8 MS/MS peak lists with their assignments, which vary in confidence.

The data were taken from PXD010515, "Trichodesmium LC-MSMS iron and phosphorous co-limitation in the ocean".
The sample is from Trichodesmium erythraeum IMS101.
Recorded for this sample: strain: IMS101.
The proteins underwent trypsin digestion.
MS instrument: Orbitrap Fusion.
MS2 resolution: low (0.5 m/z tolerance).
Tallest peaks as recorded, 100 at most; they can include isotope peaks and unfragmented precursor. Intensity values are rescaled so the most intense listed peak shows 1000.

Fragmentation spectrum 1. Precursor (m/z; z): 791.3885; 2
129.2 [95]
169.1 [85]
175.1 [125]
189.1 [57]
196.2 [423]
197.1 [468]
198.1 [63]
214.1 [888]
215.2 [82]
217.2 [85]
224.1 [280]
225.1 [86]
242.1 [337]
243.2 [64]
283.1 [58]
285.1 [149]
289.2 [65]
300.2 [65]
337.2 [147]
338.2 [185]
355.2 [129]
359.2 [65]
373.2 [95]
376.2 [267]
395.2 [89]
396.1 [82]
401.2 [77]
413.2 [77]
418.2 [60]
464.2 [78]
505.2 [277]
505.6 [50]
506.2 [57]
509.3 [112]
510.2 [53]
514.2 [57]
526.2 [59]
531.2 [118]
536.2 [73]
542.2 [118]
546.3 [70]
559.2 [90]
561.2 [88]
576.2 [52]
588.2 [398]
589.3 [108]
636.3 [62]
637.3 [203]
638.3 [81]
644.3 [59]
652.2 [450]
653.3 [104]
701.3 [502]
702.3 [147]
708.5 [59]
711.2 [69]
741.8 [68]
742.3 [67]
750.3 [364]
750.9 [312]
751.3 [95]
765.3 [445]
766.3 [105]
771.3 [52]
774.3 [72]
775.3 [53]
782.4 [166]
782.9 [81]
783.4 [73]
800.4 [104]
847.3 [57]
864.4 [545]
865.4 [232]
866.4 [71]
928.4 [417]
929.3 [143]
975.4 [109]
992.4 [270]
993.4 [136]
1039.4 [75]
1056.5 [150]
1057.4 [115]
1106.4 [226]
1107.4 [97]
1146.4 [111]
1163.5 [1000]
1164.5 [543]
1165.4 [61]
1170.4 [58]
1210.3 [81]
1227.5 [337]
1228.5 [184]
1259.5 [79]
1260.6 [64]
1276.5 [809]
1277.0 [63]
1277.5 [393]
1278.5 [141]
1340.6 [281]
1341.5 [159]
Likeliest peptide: QILGNQYIM(+15.99)ESNR, high, 99%
Elemental formula: C66H108N20O23S | Precursor error: +0.5 ppm | Explained intensity: 43% | Backbone bonds with an ion: 11 of 12 | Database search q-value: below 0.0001 | Stretches of unproven order: Q1-I2
Fragment assignments: 175.1 -> y(1), 214.1 -> a(2), 224.1 -> b(2)-H2O, 242.1 -> b(2), 289.2 -> y(2), 337.2 -> b(3)-H2O, 338.2 -> b(3)-NH3, 355.2 -> b(3), 359.2 -> y(3)-NH3, 376.2 -> y(3), 395.2 -> b(4)-NH3, 505.2 -> y(4), 509.3 -> b(5)-NH3, 526.2 -> b(5), 636.3 -> b(6)-H2O, 637.3 -> b(6)-NH3, 638.3 -> b(6)-NH3 13C, 652.2 -> y(5), 653.3 -> y(5) 13C, 765.3 -> y(6), 766.3 -> y(6) 13C, 782.4 -> parent-H2O 2+, 800.4 -> b(7)-NH3, 928.4 -> y(7), 929.3 -> y(7) 13C, 1039.4 -> y(8)-NH3, 1056.5 -> y(8), 1057.4 -> y(8) 13C, 1170.4 -> y(9), 1227.5 -> y(10), 1228.5 -> y(10) 13C, 1276.5 -> b(11)-NH3, 1340.6 -> y(11), 1341.5 -> y(11) 13C

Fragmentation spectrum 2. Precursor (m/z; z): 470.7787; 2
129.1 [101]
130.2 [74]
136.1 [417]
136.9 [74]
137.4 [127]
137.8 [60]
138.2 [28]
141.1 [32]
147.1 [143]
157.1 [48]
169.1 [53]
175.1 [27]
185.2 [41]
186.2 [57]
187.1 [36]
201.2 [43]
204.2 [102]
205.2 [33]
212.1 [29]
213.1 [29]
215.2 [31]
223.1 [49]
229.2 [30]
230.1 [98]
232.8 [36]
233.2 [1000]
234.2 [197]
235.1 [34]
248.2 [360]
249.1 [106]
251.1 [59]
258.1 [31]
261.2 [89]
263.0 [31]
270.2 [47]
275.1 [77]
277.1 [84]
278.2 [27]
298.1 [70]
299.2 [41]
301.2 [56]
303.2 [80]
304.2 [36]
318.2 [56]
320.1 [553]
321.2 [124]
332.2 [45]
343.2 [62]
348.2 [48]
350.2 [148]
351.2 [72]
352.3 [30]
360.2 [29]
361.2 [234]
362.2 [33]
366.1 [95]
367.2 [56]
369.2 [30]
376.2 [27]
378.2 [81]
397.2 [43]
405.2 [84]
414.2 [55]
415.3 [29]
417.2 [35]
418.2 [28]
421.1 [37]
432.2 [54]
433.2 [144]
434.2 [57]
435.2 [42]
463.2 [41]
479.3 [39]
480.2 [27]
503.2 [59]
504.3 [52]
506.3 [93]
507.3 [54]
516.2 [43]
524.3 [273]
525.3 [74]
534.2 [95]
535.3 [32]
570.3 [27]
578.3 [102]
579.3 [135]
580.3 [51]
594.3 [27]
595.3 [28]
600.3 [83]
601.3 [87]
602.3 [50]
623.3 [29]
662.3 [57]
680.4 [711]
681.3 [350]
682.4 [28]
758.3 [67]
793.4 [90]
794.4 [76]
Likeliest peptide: FIGVYLTK, high, 99%
Elemental formula: C47H73N9O11 | Precursor error: -0.1 ppm | Explained intensity: 45% | Backbone bonds with an ion: 7 of 7 | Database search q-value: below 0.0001 | Stretches of unproven order: none
Fragment assignments: 129.1 -> y(1)-H2O, 136.1 -> immonium Y, 147.1 -> y(1), 230.1 -> y(2)-H2O, 233.2 -> a(2), 248.2 -> y(2), 261.2 -> b(2), 318.2 -> b(3), 343.2 -> y(3)-H2O, 361.2 -> y(3), 362.2 -> y(3) 13C, 417.2 -> b(4), 506.3 -> y(4)-H2O, 524.3 -> y(4), 525.3 -> y(4) 13C, 662.3 -> y(6)-H2O, 680.4 -> y(6), 681.3 -> y(6) 13C, 793.4 -> y(7)

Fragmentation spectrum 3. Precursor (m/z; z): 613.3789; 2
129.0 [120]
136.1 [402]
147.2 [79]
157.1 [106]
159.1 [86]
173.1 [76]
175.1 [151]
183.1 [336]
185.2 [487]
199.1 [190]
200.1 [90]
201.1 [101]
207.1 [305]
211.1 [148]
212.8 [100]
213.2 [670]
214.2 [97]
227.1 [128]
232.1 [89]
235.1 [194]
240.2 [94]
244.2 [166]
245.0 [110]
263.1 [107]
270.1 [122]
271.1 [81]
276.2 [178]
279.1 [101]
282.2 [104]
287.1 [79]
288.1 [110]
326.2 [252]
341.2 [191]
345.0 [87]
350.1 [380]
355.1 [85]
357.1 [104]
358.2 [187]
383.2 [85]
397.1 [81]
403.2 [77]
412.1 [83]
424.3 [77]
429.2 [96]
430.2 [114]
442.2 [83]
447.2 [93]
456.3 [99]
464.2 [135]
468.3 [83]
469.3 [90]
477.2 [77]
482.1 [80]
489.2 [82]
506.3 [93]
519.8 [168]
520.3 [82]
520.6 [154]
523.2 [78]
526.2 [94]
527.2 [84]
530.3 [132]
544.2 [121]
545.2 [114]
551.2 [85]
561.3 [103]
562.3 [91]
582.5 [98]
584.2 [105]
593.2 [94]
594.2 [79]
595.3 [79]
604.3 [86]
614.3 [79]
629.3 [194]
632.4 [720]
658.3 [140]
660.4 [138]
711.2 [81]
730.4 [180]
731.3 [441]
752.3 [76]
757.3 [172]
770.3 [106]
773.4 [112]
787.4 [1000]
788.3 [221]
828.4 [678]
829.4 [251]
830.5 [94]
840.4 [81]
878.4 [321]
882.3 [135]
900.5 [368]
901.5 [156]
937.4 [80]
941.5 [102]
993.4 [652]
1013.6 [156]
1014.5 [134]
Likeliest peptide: LVILGTVTANPK, high, 99%
Elemental formula: C56H100N14O16 | Precursor error: -0.8 ppm | Explained intensity: 28% | Backbone bonds with an ion: 10 of 11 | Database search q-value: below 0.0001 | Stretches of unproven order: L1-V2
Fragment assignments: 147.2 -> y(1), 185.2 -> a(2), 213.2 -> b(2), 227.1 -> y(2)-NH3, 244.2 -> y(2), 326.2 -> b(3), 341.2 -> y(3)-NH3, 358.2 -> y(3), 429.2 -> y(4), 530.3 -> y(5), 604.3 -> parent-H2O 2+, 629.3 -> y(6), 730.4 -> y(7), 787.4 -> y(8), 788.3 -> y(8) 13C, 900.5 -> y(9), 901.5 -> y(9) 13C, 1013.6 -> y(10)

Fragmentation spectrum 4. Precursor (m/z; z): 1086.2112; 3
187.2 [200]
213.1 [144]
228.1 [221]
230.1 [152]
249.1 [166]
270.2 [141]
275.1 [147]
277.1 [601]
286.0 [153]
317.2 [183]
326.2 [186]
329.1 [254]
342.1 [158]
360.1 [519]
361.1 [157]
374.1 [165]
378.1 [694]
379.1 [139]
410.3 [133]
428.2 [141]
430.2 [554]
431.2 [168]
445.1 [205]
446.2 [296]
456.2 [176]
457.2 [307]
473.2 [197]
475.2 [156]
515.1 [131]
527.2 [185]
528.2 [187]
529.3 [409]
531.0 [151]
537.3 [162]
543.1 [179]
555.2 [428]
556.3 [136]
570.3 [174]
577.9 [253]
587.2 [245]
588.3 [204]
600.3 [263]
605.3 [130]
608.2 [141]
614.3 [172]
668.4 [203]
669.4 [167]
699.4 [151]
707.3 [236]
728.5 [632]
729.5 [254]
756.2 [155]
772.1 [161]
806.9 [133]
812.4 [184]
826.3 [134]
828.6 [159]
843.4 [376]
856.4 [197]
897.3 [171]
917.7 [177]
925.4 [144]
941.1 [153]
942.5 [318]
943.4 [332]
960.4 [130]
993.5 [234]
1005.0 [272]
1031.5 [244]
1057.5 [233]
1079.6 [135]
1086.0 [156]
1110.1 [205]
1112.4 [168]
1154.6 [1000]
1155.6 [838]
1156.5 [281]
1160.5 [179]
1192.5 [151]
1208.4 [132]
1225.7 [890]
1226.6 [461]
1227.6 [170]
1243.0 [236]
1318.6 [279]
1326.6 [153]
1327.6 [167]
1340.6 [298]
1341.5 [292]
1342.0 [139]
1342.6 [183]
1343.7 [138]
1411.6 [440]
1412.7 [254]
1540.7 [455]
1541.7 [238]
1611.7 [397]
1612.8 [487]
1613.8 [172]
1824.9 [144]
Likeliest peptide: FETINPATGEVIC(+57.02)NVAEADAPDVDKAVIAAR, high, 99%
Elemental formula: C140H226N38O49S | Precursor error: +1.1 ppm | Explained intensity: 54% | Backbone bonds with an ion: 20 of 30 | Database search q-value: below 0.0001 | Stretches of unproven order: F1-E2, I4-N5, P6-T8, G9-I12, N14-V15, A29-R31
Fragment assignments: 228.1 -> y(2)-H2O, 249.1 -> a(2), 277.1 -> b(2), 317.2 -> y(3), 360.1 -> b(3)-H2O, 361.1 -> b(3)-H2O 13C, 378.1 -> b(3), 379.1 -> b(3) 13C, 430.2 -> y(4), 431.2 -> y(4) 13C, 473.2 -> b(4)-H2O, 529.3 -> y(5), 577.9 -> y(11) 2+, 587.2 -> b(5)-H2O, 600.3 -> y(6), 605.3 -> b(5), 728.5 -> y(7), 729.5 -> y(7) 13C, 806.9 -> y(16) 2+, 843.4 -> y(8), 856.4 -> b(8)-H2O or y(17) 2+, 942.5 -> y(9), 993.5 -> y(19) 2+, 1057.5 -> y(10), 1154.6 -> y(11), 1155.6 -> y(11) 13C, 1192.5 -> y(23) 2+, 1225.7 -> y(12), 1226.6 -> y(12) 13C, 1326.6 -> y(26) 2+, 1340.6 -> y(13), 1341.5 -> y(13) 13C, 1411.6 -> y(14), 1412.7 -> y(14) 13C, 1540.7 -> y(15), 1611.7 -> y(16), 1612.8 -> y(16) 13C, 1824.9 -> y(18)

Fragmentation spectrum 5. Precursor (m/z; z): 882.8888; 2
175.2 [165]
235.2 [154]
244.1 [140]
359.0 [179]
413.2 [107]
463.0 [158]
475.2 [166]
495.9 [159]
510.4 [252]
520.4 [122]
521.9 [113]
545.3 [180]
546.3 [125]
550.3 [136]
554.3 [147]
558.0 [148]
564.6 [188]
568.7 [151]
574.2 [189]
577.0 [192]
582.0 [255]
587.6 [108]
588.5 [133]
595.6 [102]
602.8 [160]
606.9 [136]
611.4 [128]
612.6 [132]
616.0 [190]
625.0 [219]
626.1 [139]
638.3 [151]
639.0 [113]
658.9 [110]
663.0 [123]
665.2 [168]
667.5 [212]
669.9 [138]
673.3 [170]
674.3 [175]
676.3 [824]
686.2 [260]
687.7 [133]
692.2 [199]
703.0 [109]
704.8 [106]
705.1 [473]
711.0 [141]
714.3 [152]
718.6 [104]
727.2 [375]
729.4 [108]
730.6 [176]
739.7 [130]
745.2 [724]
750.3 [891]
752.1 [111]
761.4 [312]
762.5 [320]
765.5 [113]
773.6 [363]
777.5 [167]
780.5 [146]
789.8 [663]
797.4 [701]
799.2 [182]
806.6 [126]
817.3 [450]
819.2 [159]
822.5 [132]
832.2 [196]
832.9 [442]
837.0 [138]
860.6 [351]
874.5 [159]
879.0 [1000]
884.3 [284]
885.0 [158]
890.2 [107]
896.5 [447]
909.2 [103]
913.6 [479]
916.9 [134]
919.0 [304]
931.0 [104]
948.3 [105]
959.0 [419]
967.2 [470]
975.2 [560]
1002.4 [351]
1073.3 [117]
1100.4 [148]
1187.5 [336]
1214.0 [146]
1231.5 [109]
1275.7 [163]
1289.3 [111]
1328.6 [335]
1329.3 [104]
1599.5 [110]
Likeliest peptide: M(+15.99)SDSPNDQLSEEQIR, fairly high, 90%
Elemental formula: C69H113N21O31S | Precursor error: -0.1 ppm | Explained intensity: 12% | Backbone bonds with an ion: 9 of 14 | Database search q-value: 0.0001 | Stretches of unproven order: M1-S2, D3-S4, N6-D7, E12-I14
Fragment assignments: 175.2 -> y(1), 235.2 -> b(2), 545.3 -> y(4), 674.3 -> y(5), 745.2 -> b(7)-H2O, 761.4 -> y(6), 874.5 -> y(7), 1002.4 -> y(8), 1231.5 -> y(10), 1328.6 -> y(11)

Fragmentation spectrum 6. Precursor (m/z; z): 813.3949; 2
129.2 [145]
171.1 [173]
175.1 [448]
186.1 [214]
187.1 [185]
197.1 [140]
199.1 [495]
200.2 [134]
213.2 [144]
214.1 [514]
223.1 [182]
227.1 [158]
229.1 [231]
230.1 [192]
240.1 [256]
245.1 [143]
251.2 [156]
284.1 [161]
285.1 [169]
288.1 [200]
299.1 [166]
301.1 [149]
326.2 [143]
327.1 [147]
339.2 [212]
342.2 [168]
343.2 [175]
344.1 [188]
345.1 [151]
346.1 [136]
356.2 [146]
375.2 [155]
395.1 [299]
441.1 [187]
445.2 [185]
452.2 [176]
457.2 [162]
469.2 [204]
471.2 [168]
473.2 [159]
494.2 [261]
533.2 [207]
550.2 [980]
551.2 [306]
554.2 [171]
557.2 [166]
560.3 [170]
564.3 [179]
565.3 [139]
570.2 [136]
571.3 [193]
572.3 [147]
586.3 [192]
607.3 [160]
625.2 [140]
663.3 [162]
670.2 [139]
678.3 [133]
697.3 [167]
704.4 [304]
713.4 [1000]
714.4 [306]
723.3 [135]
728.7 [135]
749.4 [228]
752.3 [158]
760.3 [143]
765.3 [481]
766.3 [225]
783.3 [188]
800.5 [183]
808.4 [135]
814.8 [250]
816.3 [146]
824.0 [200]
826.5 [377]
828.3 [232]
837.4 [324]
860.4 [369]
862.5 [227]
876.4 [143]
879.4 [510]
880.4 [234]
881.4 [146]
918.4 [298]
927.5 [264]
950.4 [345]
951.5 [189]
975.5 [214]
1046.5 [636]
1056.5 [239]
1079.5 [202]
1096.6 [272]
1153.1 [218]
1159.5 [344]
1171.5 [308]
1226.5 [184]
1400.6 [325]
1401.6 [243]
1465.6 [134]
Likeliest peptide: VNADFELNNDVTFK, fairly high, 90%
Elemental formula: C72H108N18O25 | Precursor error: +1.2 ppm | Explained intensity: 13% | Backbone bonds with an ion: 9 of 13 | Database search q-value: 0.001 | Stretches of unproven order: V1-N2, N9-D10, T12-K14
Fragment assignments: 186.1 -> a(2), 197.1 -> b(2)-NH3, 214.1 -> b(2), 285.1 -> b(3), 395.1 -> y(3), 494.2 -> y(4), 723.3 -> y(6), 837.4 -> y(7), 950.4 -> y(8), 951.5 -> y(8) 13C, 1079.5 -> y(9), 1226.5 -> y(10)

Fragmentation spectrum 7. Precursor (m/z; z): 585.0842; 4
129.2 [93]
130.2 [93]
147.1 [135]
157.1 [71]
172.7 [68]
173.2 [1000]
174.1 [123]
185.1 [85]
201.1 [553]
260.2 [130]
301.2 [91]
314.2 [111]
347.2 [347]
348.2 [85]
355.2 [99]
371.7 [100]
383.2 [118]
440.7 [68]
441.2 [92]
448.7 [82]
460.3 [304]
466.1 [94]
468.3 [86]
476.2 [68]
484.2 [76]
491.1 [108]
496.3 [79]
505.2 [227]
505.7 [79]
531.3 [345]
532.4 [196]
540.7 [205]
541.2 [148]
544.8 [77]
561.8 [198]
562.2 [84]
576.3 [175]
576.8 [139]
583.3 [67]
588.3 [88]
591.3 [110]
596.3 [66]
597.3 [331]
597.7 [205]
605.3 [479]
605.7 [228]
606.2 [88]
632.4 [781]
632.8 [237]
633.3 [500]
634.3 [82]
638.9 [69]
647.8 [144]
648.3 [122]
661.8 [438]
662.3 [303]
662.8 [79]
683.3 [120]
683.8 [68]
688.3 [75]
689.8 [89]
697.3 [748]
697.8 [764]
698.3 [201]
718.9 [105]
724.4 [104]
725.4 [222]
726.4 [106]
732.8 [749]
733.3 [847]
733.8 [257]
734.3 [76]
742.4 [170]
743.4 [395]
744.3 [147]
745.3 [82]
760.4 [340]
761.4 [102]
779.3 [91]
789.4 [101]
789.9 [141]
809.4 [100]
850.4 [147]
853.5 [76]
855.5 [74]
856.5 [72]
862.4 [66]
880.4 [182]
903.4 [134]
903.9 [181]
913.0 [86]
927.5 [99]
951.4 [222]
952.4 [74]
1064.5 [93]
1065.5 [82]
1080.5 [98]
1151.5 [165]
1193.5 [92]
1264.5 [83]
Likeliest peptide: SLLSITGHRDELAALQTALSLK, high, 99%
Elemental formula: C102H177N29O33 | Precursor error: +0.6 ppm | Explained intensity: 45% | Backbone bonds with an ion: 17 of 21 | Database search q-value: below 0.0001 | Stretches of unproven order: S1-L2, S4-I5, G7-H8, R9-D10
Fragment assignments: 147.1 -> y(1), 173.2 -> a(2), 201.1 -> b(2), 260.2 -> y(2), 314.2 -> b(3), 347.2 -> y(3), 383.2 -> b(4)-H2O, 460.3 -> y(4), 496.3 -> b(5)-H2O, 531.3 -> y(5), 540.7 -> b(10) 2+, 596.3 -> b(11)-H2O 2+, 605.3 -> b(11) 2+, 632.4 -> y(6), 661.8 -> b(12) 2+, 688.3 -> b(13)-H2O 2+, 697.8 -> b(13) 2+, 733.3 -> b(14) 2+, 742.4 -> y(7)-H2O, 743.4 -> y(7)-NH3, 744.3 -> y(7)-NH3 13C, 760.4 -> y(7), 761.4 -> y(7) 13C, 789.9 -> b(15) 2+, 809.4 -> b(8), 855.5 -> y(8)-H2O, 862.4 -> y(16) 2+, 913.0 -> y(17) 2+, 1080.5 -> b(10)

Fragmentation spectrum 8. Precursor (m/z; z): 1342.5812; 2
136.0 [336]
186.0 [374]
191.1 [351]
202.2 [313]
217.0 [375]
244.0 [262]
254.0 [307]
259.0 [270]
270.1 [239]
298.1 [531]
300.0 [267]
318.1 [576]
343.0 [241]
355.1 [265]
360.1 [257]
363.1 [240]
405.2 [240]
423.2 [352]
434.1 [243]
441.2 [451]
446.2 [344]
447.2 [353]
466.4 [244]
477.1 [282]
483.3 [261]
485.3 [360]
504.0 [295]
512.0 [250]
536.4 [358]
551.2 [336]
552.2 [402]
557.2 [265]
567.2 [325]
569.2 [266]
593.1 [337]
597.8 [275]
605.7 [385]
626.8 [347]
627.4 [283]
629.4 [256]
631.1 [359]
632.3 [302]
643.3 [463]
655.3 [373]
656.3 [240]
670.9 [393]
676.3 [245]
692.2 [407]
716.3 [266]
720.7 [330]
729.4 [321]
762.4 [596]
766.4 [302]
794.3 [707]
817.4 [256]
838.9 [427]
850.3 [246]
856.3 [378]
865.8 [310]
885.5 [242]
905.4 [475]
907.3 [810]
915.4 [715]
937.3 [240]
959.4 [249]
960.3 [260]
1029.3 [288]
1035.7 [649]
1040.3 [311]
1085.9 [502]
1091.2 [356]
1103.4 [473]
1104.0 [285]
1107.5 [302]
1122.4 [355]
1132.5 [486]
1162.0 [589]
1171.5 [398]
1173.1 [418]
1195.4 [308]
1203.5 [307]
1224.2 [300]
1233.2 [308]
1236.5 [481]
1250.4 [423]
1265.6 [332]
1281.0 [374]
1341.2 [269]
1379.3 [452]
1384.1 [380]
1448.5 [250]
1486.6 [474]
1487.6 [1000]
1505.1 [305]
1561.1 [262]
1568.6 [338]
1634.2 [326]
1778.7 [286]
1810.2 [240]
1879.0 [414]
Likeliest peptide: EMASELEFNFPYC(+57.02)FDETQEVAK, low, 60%
Fragment assignments: 136.0 -> immonium Y, 446.2 -> y(4), 557.2 -> y(5)-NH3, 643.3 -> b(6)-H2O, 817.4 -> y(13) 2+, 937.3 -> b(8), 1486.6 -> y(12)